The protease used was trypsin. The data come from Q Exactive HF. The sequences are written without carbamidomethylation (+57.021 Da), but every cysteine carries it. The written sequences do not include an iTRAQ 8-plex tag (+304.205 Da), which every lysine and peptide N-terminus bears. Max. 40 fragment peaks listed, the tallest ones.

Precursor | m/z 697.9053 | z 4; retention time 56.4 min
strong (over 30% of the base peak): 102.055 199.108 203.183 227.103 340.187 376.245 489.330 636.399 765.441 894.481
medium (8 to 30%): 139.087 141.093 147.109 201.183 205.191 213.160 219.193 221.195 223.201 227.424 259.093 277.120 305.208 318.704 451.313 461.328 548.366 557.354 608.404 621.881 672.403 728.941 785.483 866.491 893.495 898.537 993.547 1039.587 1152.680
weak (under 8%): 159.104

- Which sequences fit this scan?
  - ALFEEVPELLTETEKK, secure

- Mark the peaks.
  imm. E at 102.06 | int PE-CO at 199.11 | int PE at 227.10 | int EE at 259.09 | int PEL at 340.19 | b1 at 376.25 | y1 at 451.31 | a2 at 461.33 | b2 at 489.33 | y4++ at 557.35 | a3 at 608.40 | y5++ at 621.88 | b3 at 636.40 | y6++ at 672.40 | y7++ at 728.94 | b4 at 765.44 | y8++ at 785.48 | a5 at 866.49 | b5 at 894.48 | y10++ at 898.54 | b6 at 993.55

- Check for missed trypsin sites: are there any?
  1 skipped, after K15.

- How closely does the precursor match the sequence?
  The theoretical value, m/z 697.9082, yields a relative error of -4.2 ppm.

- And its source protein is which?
  Bifunctional purine biosynthesis protein ATIC (ATIC, A0A452F6I8), residues 510 to 525.